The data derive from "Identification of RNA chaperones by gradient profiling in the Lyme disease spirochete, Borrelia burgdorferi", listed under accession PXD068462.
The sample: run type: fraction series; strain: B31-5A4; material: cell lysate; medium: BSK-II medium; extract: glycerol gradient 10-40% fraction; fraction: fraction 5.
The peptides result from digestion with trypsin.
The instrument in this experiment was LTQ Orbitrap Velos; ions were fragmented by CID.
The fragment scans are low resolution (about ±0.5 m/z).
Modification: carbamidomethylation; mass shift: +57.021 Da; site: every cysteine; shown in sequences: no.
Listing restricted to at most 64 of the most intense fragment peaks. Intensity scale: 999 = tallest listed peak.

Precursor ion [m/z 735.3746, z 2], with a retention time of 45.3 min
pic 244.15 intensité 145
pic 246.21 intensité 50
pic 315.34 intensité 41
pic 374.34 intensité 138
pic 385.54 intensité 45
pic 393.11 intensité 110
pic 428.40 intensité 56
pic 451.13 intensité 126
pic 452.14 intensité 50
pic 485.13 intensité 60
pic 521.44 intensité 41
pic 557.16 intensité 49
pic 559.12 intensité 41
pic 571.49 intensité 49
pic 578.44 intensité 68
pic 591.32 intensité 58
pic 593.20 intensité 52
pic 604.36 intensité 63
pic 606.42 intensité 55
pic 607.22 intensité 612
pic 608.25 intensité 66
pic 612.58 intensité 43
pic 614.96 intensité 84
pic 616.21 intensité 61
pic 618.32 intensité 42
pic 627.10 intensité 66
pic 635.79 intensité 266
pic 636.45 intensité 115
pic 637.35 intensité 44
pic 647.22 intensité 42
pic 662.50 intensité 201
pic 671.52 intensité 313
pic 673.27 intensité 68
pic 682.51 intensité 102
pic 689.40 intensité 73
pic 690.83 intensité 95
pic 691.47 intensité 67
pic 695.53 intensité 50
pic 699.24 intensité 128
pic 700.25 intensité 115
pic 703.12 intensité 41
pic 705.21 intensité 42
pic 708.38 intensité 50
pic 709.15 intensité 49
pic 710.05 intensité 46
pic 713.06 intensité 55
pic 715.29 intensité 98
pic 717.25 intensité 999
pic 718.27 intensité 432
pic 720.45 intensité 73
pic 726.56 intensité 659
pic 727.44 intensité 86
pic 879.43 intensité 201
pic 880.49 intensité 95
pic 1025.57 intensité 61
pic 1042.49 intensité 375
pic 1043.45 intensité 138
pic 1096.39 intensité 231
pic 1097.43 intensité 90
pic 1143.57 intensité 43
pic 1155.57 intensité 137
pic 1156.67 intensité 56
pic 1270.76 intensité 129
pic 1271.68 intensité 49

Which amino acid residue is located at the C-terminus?
K, lysine.

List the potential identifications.
AKDIYFNEDARK 99%

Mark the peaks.
ion	m/z
p-H2O++	726.56
y8+	1042.49
y10++	635.79
b9+	1096.39
y7+	879.43
b11++	662.50
y8+ iso1	1043.45
y3+	374.34
y9+	1155.57
y10+	1270.76
y6-NH3+	715.29
y11-H2O++	690.83
y7+ iso1	880.49
b9+ iso1	1097.43
b6-H2O+	720.45
y9++	578.44
b5+	591.32
y9+ iso1	1156.67
y10+ iso1	1271.68
y5+	618.32

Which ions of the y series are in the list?
y3, y5, y7, y8, y9 and y10.

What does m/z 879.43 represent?
The peak at m/z 879.43 is y7+: the last 7 residues (FNEDARK), charge 1+.

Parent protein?
Chaperonin GroEL (groEL, P0C923), residues 2 to 13.

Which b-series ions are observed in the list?
b5, b9 and b11.